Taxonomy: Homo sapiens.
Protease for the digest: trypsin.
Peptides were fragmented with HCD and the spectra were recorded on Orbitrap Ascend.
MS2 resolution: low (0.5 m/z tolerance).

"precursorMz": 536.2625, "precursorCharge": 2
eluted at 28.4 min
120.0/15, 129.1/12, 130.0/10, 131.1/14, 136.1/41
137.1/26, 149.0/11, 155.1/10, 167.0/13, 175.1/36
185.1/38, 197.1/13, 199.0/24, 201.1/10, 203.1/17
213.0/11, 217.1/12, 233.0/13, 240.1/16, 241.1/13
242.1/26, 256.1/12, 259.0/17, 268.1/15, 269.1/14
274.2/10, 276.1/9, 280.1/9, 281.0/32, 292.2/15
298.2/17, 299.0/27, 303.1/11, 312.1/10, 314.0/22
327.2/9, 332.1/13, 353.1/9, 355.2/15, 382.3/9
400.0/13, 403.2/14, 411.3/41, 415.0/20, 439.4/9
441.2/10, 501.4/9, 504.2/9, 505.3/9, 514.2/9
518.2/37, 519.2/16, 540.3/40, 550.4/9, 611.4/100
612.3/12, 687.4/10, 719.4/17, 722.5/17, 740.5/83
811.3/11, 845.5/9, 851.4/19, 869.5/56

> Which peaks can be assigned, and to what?
185.1 is y1 +R(+10.01), 298.2 is y2 +I, 411.3 is y3 +I, 540.3 is y4 +E, 611.4 is y5 +A, 740.5 is y6 +E, 869.5 is y7 +E, 203.1 is b2 +DS, 332.1 is b3 +E, 722.5 is y6-H2O, 314.0 is b3-H2O, 514.2 is b5-H2O, 175.1 is a2, 612.3 is y5 isotope

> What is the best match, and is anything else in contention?
DSEEAEIIR(+10.01) - secure, 99%

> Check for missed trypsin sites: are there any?
Missed sites: 0.